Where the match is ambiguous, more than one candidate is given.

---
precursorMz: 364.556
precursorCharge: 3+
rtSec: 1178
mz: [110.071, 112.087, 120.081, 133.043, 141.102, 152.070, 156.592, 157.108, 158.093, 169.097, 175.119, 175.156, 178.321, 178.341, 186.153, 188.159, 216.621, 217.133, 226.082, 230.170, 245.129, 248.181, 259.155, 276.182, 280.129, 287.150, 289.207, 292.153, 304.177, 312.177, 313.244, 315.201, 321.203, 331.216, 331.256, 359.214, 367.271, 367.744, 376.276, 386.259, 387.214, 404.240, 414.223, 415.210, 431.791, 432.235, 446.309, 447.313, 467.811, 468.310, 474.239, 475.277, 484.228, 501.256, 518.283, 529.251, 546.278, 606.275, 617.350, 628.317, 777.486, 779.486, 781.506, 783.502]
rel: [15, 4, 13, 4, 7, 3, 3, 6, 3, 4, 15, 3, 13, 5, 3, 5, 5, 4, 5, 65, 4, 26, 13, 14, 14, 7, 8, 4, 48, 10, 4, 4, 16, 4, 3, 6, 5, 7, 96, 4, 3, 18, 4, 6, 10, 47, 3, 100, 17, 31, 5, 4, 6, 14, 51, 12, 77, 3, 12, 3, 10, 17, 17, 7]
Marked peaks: Imm-R-NH3 (112.087) | Imm-F (120.081) | b3 2+ (216.621) | intact tag (230.170) | a2 (276.182) | b2-NH3 (287.150) | b2 (304.177) | y1 (376.276) | a3 (404.240) | b3-H2O (414.223) | b3-NH3 (415.210) | b3 (432.235) | y2 (447.313) | a4 (518.283) | b4-NH3 (529.251) | b4 (546.278) | b5-NH3 (628.317)
Interpretation: RFQNVAK[TMT6plex]
Probability correct: 98%
Other possibilities: none
Calculated mass: 1090.6450 Da
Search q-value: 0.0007
Stretches of unproven order: R1-F2

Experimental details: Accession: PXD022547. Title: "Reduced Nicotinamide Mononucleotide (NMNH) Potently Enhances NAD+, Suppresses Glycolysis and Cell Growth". Sample organism: Homo sapiens. The proteins were cleaved with trypsin. Instrument = Orbitrap Fusion Lumos; fragmentation = HCD.